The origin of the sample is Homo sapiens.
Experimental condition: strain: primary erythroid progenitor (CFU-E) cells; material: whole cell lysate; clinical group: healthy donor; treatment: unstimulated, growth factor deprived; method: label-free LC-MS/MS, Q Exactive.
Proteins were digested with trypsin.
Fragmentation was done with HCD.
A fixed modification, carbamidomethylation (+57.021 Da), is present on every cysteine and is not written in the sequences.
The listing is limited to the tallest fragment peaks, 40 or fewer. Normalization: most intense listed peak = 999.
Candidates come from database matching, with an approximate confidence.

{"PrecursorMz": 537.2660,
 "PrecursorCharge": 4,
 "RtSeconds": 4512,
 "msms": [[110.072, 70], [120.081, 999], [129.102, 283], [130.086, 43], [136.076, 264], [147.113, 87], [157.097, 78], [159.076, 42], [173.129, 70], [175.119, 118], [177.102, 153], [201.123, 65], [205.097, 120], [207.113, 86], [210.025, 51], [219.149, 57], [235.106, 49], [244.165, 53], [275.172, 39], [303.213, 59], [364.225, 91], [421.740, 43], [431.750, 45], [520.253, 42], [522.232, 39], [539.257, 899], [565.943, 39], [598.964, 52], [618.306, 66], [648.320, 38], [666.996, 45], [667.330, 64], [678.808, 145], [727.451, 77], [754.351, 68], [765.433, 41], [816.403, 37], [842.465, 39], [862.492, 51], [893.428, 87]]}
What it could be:
#1 FGFVDAQKEDM(ox)PPEHVRK	fairly high
Chemical formula: C95H144N26O29S | Mass error: +1.7 ppm | Explained intensity: 46% | Protein match: Pre-mRNA-processing-splicing factor 8 (PRPF8, Q6P2Q9) | Taxon: Homo sapiens
Peak assignments: 147.113 = y1, 303.213 = y2, 765.433 = y6, 862.492 = y7, 431.750 = y7²⁺, 565.943 = y14³⁺, 598.964 = y15³⁺, 666.996 = y17³⁺, 205.097 = b2, 129.102 = y1-H2O, 130.086 = y1-NH3, 618.306 = y10-H2O²⁺, 177.102 = a2, 110.072 = imm(H), 120.081 = imm(F), 667.330 = y17³⁺ isotope